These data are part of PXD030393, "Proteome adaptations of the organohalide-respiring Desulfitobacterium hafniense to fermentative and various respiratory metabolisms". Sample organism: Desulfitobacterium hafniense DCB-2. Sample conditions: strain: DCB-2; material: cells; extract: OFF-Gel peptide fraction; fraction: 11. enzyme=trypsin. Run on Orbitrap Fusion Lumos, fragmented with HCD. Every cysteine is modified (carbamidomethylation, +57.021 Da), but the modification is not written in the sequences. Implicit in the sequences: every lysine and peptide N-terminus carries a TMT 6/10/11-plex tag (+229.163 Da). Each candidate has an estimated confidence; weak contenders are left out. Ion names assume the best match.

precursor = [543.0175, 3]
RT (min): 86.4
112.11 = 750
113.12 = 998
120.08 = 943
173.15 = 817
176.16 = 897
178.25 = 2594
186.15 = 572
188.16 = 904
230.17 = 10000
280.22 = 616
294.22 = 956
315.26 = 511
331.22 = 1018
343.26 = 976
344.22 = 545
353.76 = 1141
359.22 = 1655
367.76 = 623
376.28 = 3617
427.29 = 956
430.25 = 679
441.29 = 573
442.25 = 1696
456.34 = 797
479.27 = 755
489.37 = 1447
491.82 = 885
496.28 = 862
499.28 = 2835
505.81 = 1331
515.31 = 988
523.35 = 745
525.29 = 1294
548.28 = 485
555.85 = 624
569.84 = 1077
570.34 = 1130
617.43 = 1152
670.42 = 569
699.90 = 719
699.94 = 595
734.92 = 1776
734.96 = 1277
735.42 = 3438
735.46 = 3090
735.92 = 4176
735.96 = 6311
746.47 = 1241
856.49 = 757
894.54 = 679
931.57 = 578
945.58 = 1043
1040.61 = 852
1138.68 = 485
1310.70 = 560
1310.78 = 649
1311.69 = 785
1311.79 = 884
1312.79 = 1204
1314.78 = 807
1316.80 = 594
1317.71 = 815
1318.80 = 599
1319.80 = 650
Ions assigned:
imm. F 120.08
cleaved tag 230.17
b1++ 294.22
b2++ 367.76
y1 376.28
b3++ 441.29
y2 489.37
b4++ 505.81
b5++ 569.84
b5++ M+1 570.34
y3 617.43
y4 746.47
y6 1040.61
b5 1138.68
Proposed peptide: KFFEQLK
Reliability: 99%
Chemical formula: C70[13C]12H130N13[15N]3O17
Calculated mass: 1626.0113 Da
Cleavages seen: 6 of 6
Taxon: Desulfitobacterium hafniense
Neutral mass: 1626.031 Da
Order not fixed by the main ion series: none